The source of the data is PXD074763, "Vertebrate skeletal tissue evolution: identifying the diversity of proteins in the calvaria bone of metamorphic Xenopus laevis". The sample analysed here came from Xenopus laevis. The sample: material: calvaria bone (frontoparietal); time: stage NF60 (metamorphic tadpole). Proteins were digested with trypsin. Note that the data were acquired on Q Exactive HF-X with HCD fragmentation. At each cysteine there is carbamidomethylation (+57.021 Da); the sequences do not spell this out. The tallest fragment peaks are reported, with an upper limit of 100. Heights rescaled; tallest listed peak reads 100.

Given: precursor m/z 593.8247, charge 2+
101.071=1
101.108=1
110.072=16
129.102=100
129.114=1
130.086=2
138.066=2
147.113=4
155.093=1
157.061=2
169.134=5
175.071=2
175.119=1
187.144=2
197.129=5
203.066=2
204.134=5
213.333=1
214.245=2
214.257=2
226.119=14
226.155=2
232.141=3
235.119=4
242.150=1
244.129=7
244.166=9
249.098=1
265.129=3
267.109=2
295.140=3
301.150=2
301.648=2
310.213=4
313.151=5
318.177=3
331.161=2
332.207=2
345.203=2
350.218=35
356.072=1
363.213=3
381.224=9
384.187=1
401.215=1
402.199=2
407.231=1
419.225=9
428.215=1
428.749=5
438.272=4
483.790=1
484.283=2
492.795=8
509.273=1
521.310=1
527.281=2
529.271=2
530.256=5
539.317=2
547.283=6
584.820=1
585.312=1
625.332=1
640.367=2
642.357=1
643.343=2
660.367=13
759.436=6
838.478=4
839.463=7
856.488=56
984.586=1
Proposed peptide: SDKPVLQTNGK
Confidence: 99%
Runners-up: none found
Modifications: none
Formula: C50H87N15O18
Share of listed intensity explained: 66%
Bonds covered: 9 of 10
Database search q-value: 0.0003
Neutral mass: 1185.635 Da
Annotation:
ion	m/z
y1-H2O	129.102
y8	856.488
y6	660.367
y4	419.225
y9^2	492.795
y8-NH3	839.463
y7	759.436
y5	547.283
b3-H2O	313.151
y2	204.134
y5-NH3	530.256
y8^2	428.749
y1	147.113
int(PVLQ)	438.272
y8-H2O	838.478
int(PVL)	310.213
y3	318.177
y3-NH3	301.150
int(PVLQT)	539.317
y1-NH3	130.086
y9-NH3^2	484.283
b3	331.161
y4-NH3	402.199
a2	175.071
b2	203.066
b6	640.367
y6-NH3	643.343
y5-H2O	529.271
b5	527.281
precursor-H2O^2	584.820
precursor-NH3^2	585.312
b4	428.215
y4-H2O	401.215
Imm-K	101.108
y9-H2O^2	483.790
Imm-Q	101.071
y9	984.586
b5-H2O	509.273
y6-H2O	642.357